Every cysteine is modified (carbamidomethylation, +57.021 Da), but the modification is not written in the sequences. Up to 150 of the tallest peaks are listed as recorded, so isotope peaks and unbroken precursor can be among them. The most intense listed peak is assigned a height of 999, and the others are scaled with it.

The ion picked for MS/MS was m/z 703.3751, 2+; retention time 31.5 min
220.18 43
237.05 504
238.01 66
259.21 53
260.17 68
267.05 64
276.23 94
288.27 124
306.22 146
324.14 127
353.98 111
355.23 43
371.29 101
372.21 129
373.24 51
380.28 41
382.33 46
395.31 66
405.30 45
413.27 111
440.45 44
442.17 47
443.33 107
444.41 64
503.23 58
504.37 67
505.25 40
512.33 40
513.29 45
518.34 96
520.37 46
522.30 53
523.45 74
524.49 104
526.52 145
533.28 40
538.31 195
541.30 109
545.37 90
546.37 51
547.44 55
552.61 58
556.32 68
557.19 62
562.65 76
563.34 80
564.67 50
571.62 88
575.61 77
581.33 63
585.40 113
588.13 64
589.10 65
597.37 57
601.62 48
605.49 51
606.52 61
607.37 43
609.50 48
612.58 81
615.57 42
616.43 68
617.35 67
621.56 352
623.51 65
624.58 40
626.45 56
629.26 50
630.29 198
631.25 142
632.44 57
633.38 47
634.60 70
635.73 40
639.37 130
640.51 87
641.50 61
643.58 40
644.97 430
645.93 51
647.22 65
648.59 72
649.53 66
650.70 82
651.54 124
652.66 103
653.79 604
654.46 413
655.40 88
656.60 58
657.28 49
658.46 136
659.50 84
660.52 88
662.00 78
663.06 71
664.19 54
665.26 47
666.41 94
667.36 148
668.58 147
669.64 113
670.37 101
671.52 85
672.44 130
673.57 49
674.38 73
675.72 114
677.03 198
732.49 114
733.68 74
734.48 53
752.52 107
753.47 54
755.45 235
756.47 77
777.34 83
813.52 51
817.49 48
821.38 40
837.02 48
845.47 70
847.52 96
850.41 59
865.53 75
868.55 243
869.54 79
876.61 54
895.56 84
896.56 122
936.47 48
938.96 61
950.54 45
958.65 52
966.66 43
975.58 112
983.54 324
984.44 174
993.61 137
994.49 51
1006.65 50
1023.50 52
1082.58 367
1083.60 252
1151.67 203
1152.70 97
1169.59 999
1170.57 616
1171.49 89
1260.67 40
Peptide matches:
* VHSVDLTLQHEK: very strong
PTMs: none; Formula: C61H100N18O20; Explained intensity: 46%; Measured neutral mass: 1404.736 Da; Order taken from the database: E11-K12
Peaks accounted for: b2 (237.05), y2-17 (259.21), y2 (276.23), b3-18 (306.22), b3 (324.14), b4-18 (405.30), y3 (413.27), b5-18 (520.37), b5 (538.31), y4 (541.30), y10(2+) (585.40), y11-18(2+) (644.97), y11(2+) (653.79), y5 (654.46), y5 M+1 (655.40), b7 (752.52), b7 M+1 (753.47), y6 (755.45), y6 M+1 (756.47), b8-18 (847.52), b8 (865.53), y7 (868.55), y7 M+1 (869.54), b9-18 (975.58), y8 (983.54), y8 M+1 (984.44), b9 (993.61), b9 M+1 (994.49), y9 (1082.58), y9 M+1 (1083.60), y10-18 (1151.67), y10-18 M+1 (1152.70), y10 (1169.59), y10 M+1 (1170.57)

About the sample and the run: The sample was sourced from Trypanosoma cruzi Dm28c. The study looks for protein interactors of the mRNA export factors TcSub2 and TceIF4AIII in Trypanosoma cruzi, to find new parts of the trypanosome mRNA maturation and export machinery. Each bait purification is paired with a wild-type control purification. Experimental condition: strain: Dm28c; genotype: wild type. Digested with trypsin. Instrument | LTQ Orbitrap XL ETD. The fragment scans are low resolution (about ±0.5 m/z).